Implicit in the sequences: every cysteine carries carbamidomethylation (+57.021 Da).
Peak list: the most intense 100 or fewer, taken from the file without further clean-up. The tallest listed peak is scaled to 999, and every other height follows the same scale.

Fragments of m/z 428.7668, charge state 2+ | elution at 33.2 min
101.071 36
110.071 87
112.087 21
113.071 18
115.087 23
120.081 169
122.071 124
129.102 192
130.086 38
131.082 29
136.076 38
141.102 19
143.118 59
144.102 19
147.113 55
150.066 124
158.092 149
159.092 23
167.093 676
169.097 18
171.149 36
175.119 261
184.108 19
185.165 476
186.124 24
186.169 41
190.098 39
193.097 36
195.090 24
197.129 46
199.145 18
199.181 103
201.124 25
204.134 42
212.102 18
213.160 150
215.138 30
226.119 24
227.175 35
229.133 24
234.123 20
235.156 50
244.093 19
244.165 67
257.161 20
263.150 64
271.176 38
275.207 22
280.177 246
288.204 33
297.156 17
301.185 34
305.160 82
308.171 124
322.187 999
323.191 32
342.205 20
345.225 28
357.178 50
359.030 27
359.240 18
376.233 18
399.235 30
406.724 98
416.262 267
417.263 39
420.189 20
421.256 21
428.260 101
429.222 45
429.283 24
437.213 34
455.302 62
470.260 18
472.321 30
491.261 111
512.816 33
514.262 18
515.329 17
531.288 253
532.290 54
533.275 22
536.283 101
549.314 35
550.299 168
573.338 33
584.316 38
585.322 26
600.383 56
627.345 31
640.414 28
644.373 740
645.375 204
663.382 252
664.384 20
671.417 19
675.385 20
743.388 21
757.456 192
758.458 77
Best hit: VLLDQLR
Reliability: 0.90
Calculated monoisotopic mass: 855.5178 Da | Error: +1.5 ppm
Assigned peaks: 644.373 = y5; 185.165 = a2; 416.262 = y3; 175.119 = y1; 531.288 = y4; 645.375 = y5 isotope; 757.456 = y6; 213.160 = b2; 158.092 = y1-NH3; 758.458 = y6 isotope; 532.290 = y4 isotope; 357.178 = int(LDQ); 186.169 = a2 isotope; 417.263 = y3 isotope; 271.176 = y2-NH3; 101.071 = imm(Q); 288.204 = y2; 627.345 = y5-NH3; 399.235 = y3-NH3; 112.087 = imm(R-NH3); 342.205 = int(LLD); 470.260 = int(LLDQ); 514.262 = y4-NH3

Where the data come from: Sample source (organism): Equus caballus. The study examines how the proteome and transcriptome of the equine embryo change during maternal recognition of pregnancy. Embryos were collected by uterine flushing from mares on days 10 to 13 after ovulation, and proteins were compared mainly between small (≤5 mm) and large (≥7 mm) embryos. Enzymatic digestion was performed using trypsin. Instrument and fragmentation method: Q Exactive HF, HCD.